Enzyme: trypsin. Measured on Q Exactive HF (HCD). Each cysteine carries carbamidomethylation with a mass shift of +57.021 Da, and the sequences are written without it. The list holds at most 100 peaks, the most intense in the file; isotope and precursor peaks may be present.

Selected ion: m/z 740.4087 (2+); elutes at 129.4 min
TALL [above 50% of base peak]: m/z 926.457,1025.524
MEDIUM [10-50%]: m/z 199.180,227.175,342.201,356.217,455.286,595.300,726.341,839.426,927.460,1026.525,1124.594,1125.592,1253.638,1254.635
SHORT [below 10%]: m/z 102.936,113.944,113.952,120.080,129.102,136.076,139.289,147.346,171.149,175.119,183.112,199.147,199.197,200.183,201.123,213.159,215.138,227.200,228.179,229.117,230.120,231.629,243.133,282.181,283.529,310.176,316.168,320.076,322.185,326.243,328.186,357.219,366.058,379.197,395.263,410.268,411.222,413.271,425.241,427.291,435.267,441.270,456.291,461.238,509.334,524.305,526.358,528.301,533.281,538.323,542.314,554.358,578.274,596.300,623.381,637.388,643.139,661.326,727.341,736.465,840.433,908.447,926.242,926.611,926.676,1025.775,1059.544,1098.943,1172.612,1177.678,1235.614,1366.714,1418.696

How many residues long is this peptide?
Peptide length = 12 residues.

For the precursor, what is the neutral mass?
By the relation M = (m/z − 1.00728) × 2, M is 1478.803 Da.

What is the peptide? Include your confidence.
LLEVVSLMCLFR
Match probability: 99%
Alternatives: nothing close

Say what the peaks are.
120.080 Imm-F, 175.119 y_1, 183.112 int(SL-H2O), 199.180 a_2, 200.183 a_2 isotope, 201.123 int(SL), 215.138 int(LE-CO), 227.175 b_2, 228.179 b_2 isotope, 229.117 int(EV), 230.120 int(EV) isotope, 243.133 int(LE), 310.176 int(EVV-H2O), 322.185 y_2, 328.186 int(EVV), 342.201 int(LEV), 356.217 b_3, 357.219 b_3 isotope, 427.291 a_4, 435.267 y_3, 441.270 int(LEVV), 455.286 b_4, 456.291 b_4 isotope, 526.358 a_5, 554.358 b_5, 578.274 y_4-NH3, 595.300 y_4, 596.300 y_4 isotope, 623.381 b_6-H2O, 726.341 y_5, 727.341 y_5 isotope, 736.465 b_7-H2O, 839.426 y_6, 840.433 y_6 isotope, 908.447 y_7-H2O, 926.457 y_7, 927.460 y_7 isotope, 1025.524 y_8, 1026.525 y_8 isotope, 1124.594 y_9, 1125.592 y_9 isotope, 1235.614 y_10-H2O, 1253.638 y_10, 1254.635 y_10 isotope, 1366.714 y_11

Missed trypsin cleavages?
Zero.

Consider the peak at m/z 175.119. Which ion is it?
mz=175.119; ion=y_1; description=the last residue (R), charge 1+